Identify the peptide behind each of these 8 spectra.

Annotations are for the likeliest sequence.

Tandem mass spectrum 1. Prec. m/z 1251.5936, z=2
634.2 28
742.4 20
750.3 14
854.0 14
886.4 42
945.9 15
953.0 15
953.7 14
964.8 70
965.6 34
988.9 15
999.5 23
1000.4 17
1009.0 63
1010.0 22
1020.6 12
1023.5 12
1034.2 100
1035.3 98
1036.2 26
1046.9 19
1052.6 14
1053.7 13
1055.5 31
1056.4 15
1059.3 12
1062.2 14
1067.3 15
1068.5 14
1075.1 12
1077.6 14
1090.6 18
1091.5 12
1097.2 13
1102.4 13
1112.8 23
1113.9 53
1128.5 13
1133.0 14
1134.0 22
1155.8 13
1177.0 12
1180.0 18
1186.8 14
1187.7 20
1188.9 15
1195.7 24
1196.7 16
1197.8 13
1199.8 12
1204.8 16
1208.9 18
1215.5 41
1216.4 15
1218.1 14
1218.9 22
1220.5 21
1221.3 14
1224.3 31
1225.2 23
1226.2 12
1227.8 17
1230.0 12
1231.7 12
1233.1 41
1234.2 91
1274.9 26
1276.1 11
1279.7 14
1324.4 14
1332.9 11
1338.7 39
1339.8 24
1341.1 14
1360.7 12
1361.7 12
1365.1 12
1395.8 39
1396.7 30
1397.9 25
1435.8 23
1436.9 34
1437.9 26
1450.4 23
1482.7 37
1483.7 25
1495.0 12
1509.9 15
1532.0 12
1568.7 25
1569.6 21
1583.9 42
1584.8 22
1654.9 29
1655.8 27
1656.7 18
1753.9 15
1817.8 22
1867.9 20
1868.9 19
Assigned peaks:
  634.2 y6
  886.4 y8 +HD
  999.5 y9 +L
  1338.7 y12 +PEL
  1395.8 y13 +G
  1482.7 y14 +S
  1583.9 y15 +T
  1654.9 y16 +A
  1817.8 y17 +Y
  953.0 y18^2+ +S
  1062.2 y20^2+ +FA
  1090.6 y21^2+ +G
  1867.9 b18
  1000.4 y9 M+1
  1339.8 y12 M+1
  1396.7 y13 M+1
  1483.7 y14 M+1
  1584.8 y15 M+1
  1655.8 y16 M+1
  1868.9 b18 M+1
ID: SFSGFASYATSGPELLHDSLAMGR selected as M+1 (near certain, 99%)
Elemental formula: C110H165N29O36S
Calculated monoisotopic mass: 2500.1693 Da
Bond coverage: 12 of 23
Precursor neutral mass: 2501.173 Da (M+1 peak)

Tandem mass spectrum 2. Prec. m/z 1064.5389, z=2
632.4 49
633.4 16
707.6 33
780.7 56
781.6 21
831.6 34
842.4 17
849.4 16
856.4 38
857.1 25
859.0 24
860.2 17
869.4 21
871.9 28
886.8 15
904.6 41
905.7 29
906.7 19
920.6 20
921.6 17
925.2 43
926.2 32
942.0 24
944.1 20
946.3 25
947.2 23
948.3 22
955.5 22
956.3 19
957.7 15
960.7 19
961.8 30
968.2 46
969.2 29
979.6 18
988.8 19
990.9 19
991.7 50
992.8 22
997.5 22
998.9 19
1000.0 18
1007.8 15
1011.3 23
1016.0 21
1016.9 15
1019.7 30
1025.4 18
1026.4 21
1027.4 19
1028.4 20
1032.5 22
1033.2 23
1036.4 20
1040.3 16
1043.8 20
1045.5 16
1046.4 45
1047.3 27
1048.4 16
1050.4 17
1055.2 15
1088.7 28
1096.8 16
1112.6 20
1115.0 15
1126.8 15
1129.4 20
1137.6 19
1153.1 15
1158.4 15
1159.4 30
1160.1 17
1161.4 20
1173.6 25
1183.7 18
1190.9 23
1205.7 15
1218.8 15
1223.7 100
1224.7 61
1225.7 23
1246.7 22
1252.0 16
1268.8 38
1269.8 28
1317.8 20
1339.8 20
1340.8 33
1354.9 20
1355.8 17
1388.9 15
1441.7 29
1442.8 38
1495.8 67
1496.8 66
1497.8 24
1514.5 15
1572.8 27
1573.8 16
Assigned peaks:
  632.4 y6
  1223.7 y11
  1441.7 y13 +SM
  1572.8 y14 +M
  904.6 b8
  1495.8 b13
  979.6 y9-H2O
  1205.7 y11-H2O
  1055.2 precursor-H2O^2+
  633.4 y6 M+1
  905.7 b8 M+1
  1224.7 y11 M+1
  1496.8 b13 M+1
  1573.8 y14 M+1
ID: LKEALMSMPEHEVPMSVAK selected as M+1 (near certain, 99%)
Elemental formula: C92H155N23O28S3
Calculated monoisotopic mass: 2126.0574 Da
Bond coverage: 4 of 18
Source protein: U3 small nucleolar RNA-associated protein 22 (CHLRE_07g332800v5, A0A2K3DK03)
Precursor neutral mass: 2127.063 Da (M+1 peak)

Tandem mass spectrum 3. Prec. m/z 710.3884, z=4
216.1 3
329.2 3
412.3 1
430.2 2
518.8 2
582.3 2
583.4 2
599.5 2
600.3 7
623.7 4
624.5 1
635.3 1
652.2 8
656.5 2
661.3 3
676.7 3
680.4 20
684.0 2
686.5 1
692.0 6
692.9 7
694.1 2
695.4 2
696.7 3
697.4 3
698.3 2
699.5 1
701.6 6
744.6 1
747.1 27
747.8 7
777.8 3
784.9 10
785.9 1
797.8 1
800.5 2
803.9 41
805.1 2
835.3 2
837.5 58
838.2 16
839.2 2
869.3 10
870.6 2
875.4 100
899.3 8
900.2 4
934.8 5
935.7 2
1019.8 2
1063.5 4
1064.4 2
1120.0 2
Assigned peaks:
  899.3 y17^2+
  661.3 y19^3+ +LA
  680.4 y20^3+ +G
  747.1 y22^3+ +IS
  784.9 y23^3+ +L
  803.9 y24^3+ +G
  837.5 y25^3+ +T
  216.1 b2 +SQ
  329.2 b3 +L
  600.3 b6 +TGL
  800.5 b8 +IS
  838.2 y8-H2O
  695.4 b7-H2O
  869.3 y26-NH3^3+ or y26-H2O^3+
  839.2 y8-H2O M+1
ID: SQLTGLISGLAGADLRPMSLGLSHSLSR selected as M+1 (near certain, 99%)
Elemental formula: C121H209N37O39S
Calculated monoisotopic mass: 2836.5229 Da
Bond coverage: 8 of 27
Source protein: Nop domain-containing protein (CHLRE_10g441400v5, A0A2K3DAI9)
Precursor neutral mass: 2837.524 Da (M+1 peak)

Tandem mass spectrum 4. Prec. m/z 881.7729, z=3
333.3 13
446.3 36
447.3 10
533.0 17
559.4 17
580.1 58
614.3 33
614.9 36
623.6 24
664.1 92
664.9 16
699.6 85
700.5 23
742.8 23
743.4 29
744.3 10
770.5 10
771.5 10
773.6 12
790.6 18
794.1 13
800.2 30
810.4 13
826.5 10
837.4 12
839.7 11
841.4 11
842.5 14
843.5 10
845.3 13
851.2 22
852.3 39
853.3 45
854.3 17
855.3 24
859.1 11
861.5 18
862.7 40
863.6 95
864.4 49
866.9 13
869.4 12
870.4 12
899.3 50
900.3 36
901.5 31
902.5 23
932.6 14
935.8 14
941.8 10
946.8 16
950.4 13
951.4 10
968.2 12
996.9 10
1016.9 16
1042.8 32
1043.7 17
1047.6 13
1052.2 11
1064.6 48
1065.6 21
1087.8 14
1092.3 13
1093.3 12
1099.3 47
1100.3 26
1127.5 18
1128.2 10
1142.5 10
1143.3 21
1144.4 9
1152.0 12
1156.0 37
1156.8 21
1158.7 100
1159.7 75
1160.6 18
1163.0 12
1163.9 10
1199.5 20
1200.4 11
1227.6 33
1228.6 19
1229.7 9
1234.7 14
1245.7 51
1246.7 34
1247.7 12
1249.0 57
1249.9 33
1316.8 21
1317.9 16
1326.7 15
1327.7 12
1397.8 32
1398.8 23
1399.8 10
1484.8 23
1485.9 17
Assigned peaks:
  333.3 y2 +WK
  446.3 y3 +L
  559.4 y4 +I
  861.5 y7 +C(+57.02)AA
  932.6 y8 +A
  1158.7 y10 +PE
  580.1 y10^2+
  1245.7 y11 +S
  623.6 y11^2+
  1316.8 y12 +A
  1152.0 y20^2+
  1064.6 b9
  1227.6 b10 +Y
  1326.7 b11 +V
  664.1 b11^2+
  1397.8 b12 +A
  699.6 b12^2+
  1484.8 b13 +S
  1042.8 b19^2+
  1099.3 b20^2+ +I
  1156.0 b21^2+ +L
  1249.0 b22^2+ +W
  447.3 y3 M+1
  1065.6 b9 M+1
  1159.7 y10 M+1
  1228.6 b10 M+1
  1246.7 y11 M+1
  1317.9 y12 M+1
  1327.7 b11 M+1
  1398.8 b12 M+1
  1485.9 b13 M+1
ID: NLIM(+15.99)ENAVYYVASPEAC(+57.02)AAILWK selected as M+1 (near certain, 98%)
Elemental formula: C120H184N28O35S2
Calculated monoisotopic mass: 2641.2920 Da
Bond coverage: 12 of 22
Source protein: acetyl-CoA carboxytransferase (CHLRE_12g519100v5, A8J646)
Precursor neutral mass: 2642.297 Da (M+1 peak)

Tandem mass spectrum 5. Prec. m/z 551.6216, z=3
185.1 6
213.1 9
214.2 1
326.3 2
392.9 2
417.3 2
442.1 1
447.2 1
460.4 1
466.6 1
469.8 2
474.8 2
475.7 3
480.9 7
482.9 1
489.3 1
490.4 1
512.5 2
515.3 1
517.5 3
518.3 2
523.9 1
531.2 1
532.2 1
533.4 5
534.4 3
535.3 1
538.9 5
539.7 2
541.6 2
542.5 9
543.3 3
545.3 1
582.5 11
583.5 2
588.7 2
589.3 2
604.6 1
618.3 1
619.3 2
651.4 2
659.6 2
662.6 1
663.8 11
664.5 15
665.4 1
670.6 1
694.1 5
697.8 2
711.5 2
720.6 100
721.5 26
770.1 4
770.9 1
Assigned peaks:
  538.9 y9^2+
  582.5 y10^2+ +S
  663.8 y11^2+ +Y
  720.6 y12^2+ +L
  770.1 y13^2+ +V
  213.1 b2 +LV
  326.3 b3 +L
  517.5 b9^2+
  185.1 a2
ID: LVLYSGRDEAMLER selected as M+1 (near certain, 99%)
Elemental formula: C71H118N20O23S
Calculated monoisotopic mass: 1650.8399 Da
Bond coverage: 6 of 13
Source protein: U3 small nucleolar RNA-associated protein 22 (CHLRE_07g332800v5, A0A2K3DK03)
Precursor neutral mass: 1651.843 Da (M+1 peak)

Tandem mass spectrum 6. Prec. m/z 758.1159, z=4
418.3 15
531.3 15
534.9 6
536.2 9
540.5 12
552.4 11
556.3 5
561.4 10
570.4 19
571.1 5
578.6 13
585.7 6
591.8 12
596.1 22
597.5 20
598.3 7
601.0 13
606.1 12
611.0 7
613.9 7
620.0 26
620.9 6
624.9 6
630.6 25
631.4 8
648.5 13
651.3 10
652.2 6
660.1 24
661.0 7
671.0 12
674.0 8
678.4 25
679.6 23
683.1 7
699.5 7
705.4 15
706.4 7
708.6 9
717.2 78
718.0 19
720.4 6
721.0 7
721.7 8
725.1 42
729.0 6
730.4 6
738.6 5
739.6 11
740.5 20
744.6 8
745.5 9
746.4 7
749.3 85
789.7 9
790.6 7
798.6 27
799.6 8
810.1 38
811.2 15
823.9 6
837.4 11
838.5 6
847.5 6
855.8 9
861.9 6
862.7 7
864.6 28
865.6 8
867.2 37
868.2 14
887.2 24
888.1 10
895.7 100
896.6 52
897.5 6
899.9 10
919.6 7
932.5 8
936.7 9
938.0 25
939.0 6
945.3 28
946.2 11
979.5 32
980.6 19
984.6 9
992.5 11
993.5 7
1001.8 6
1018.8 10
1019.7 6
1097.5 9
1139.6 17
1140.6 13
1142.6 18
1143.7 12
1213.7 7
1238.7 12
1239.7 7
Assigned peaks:
  660.1 y12^2+
  717.2 y13^2+ +N
  810.1 y14^2+ +W
  867.2 y15^2+ +N
  895.7 y16^2+ +G
  945.3 y17^2+ +V
  1018.8 y18^2+ +F
  992.5 b8
  1139.6 b9 +F
  570.4 b9^2+
  1238.7 b10 +V
  620.0 b10^2+
  648.5 b11^2+ +G
  705.4 b12^2+ +N
  798.6 b13^2+ +W
  919.6 b15^2+ +NQ
  993.5 b8 M+1
  1140.6 b9 M+1
  1239.7 b10 M+1
ID: DTDLDREFFVGNWNQSGFLAEGRPTR selected as M+2 (very likely, 95%)
Elemental formula: C133H195N39O43
Calculated monoisotopic mass: 3026.4271 Da
Bond coverage: 8 of 25
Source protein: 2-oxoglutarate dehydrogenase, mitochondrial (CHLRE_12g537200v5, A0A2K3D581)
Precursor neutral mass: 3028.434 Da (M+2 peak)

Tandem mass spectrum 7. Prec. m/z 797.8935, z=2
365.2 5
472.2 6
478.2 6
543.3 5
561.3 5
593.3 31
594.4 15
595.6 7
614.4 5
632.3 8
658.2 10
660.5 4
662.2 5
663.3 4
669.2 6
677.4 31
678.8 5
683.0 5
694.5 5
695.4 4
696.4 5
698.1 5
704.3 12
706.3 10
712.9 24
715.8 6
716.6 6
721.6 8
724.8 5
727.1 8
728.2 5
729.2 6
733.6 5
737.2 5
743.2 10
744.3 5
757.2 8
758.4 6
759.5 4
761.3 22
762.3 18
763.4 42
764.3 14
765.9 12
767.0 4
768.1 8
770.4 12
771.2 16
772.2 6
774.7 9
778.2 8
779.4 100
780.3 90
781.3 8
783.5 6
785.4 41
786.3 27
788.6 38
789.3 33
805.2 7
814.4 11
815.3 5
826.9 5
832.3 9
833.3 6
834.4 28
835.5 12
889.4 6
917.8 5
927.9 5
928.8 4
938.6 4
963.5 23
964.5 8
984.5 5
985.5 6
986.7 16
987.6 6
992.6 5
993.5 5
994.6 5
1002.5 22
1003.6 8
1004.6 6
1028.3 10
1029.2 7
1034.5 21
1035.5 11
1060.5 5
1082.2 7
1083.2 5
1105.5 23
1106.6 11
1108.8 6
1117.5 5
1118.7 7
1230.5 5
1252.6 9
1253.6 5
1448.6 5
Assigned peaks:
  365.2 y2 +W(+31.99)K
  478.2 y3 +L
  593.3 y4 +D
  706.3 y5 +I
  763.4 y6 +G
  834.4 y7 +A
  963.5 y8 +E
  1034.5 y9 +A
  1105.5 y10 +A
  1252.6 y11 +M(+15.99)
  677.4 y12^2+ +T
  712.9 y13^2+ +A
  561.3 b6
  632.3 b7 +A
  761.3 b8 +E
  832.3 b9 +A
  889.4 b10 +G
  1002.5 b11 +I
  1117.5 b12 +D
  1230.5 b13 +L
  1448.6 b14 +W(+31.99)
  472.2 b5-H2O
  543.3 b6-H2O
  614.4 b7-H2O
  743.2 b8-H2O
  814.4 b9-H2O
  984.5 b11-H2O
  788.6 precursor-H2O^2+
  594.4 y4 M+1
  744.3 b8-H2O M+1
  764.3 y6 M+1
  815.3 b9-H2O M+1
  835.5 y7 M+1
  964.5 y8 M+1
  1003.6 b11 M+1
  1035.5 y9 M+1
  1106.6 y10 M+1
  1253.6 y11 M+1
ID: GIATM(+15.99)AAEAGIDLW(+31.99)K (very likely, 90%)
Elemental formula: C69H111N17O24S
Calculated monoisotopic mass: 1593.7709 Da
Error: +1.0 ppm
Bond coverage: 13 of 14
Source protein: Large ribosomal subunit protein bL28c (CHLRE_06g265800v5, A8HWS8)
Precursor neutral mass: 1593.772 Da

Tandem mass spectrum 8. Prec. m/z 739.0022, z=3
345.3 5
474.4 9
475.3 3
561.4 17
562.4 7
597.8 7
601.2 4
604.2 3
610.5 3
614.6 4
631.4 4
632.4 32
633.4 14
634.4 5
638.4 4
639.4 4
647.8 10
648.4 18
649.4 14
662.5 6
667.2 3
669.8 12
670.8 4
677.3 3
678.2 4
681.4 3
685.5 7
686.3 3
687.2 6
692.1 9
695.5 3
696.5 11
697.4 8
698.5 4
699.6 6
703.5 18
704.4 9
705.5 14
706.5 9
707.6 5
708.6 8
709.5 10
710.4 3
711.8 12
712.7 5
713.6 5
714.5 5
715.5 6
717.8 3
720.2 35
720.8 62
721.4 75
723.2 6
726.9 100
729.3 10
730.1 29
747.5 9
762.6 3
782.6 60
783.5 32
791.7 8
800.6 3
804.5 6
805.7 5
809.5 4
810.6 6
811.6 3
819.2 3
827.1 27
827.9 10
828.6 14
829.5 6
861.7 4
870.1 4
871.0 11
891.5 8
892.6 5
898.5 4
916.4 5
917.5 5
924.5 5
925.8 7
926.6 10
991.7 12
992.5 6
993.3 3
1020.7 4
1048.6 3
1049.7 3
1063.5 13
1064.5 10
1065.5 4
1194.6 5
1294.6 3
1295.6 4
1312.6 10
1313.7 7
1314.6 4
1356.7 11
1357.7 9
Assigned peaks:
  345.3 y3 +LGR
  474.4 y4 +E
  561.4 y5 +S
  632.4 y6 +A
  703.5 y7 +A
  804.5 y8 +T
  891.5 y9 +S
  870.1 y15^2+
  638.4 b5
  916.4 b7 +DY
  1063.5 b8 +F
  1194.6 b9 +M
  705.5 b11^2+ +QS
  827.1 b14^2+ +TAA
  991.7 b17^2+ +SEL
  696.5 b11-H2O^2+
  782.6 b13-H2O^2+
  562.4 y5 M+1
  633.4 y6 M+1
  704.4 y7 M+1
  892.6 y9 M+1
  1064.5 b8 M+1
ID: TPEFYDYFMQSTAASELGR selected as M+2 (near certain, 98%)
Elemental formula: C99H141N23O33S
Calculated monoisotopic mass: 2211.9783 Da
Bond coverage: 13 of 18
Precursor neutral mass: 2213.985 Da (M+2 peak)

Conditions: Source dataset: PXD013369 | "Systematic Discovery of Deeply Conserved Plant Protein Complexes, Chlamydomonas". The sample was taken from Chlamydomonas reinhardtii. Enzyme used for proteolysis: trypsin. MS2 resolution: low (0.5 m/z tolerance).